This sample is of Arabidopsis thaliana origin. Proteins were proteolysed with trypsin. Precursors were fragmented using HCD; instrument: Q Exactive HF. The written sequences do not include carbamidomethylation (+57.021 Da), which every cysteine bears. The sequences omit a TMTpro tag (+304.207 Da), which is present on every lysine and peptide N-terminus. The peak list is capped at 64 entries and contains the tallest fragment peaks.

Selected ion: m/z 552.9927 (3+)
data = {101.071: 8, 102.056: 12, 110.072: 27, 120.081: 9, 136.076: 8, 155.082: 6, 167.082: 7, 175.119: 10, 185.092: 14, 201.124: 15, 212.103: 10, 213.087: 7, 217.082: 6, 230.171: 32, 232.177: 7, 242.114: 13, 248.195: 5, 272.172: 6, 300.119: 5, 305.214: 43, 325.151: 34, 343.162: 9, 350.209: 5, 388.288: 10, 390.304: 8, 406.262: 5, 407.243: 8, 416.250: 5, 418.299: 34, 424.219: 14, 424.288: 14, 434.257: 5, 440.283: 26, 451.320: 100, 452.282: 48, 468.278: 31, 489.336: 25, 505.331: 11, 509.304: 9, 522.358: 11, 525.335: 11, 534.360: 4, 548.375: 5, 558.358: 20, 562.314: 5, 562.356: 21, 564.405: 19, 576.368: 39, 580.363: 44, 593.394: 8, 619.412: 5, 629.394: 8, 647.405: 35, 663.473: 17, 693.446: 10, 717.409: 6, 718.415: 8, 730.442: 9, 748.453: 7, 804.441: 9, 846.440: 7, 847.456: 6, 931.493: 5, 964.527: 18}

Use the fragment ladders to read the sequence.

Taking the precursor at m/z 552.9927 with its charge of 3+, we get a neutral mass of 1655.956 Da.

We read the y series from the C-terminus, starting from water plus a proton (19.018):
y1 451.320: +432.302 = K(+304.21)
y2 580.363: +129.043 = E
y3 693.446: +113.083 = L/I
From the last y ion to the whole peptide (MH+): 963.52 = an unassigned stretch

For the b series, read from the N-terminus and start from a proton (1.007):
b1 418.299: +417.292 = L/I with the terminal +304.21
b2 489.336: +71.037 = A
b3 576.368: +87.032 = S
b4 647.405: +71.037 = A
b5 748.453: +101.048 = T
b7 964.527: +216.074 = a gap, perhaps D + T, or E + S
What remains between the final b ion and the whole peptide (MH+, less water)? 674.43 = an unassigned stretch

These singly charged ions give only part of the sequence: LASAT[gap 216.074]LEK. Read L as L or I.

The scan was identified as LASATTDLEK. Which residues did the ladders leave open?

TD accounts for the 216.074 gap (calc. 216.075).
Peptide mass: 1655.959 Da (calculated).

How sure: confident
Labelled peaks: 102.06 (imm(E)); 305.21 (cleaved tag); 390.30 (a1); 418.30 (b1); 451.32 (y1); 489.34 (b2); 548.38 (a3); 558.36 (b3-H2O); 562.36 (y2-H2O); 576.37 (b3); 580.36 (y2); 619.41 (a4); 629.39 (b4-H2O); 647.41 (b4); 693.45 (y3); 730.44 (b5-H2O); 748.45 (b5); 964.53 (b7)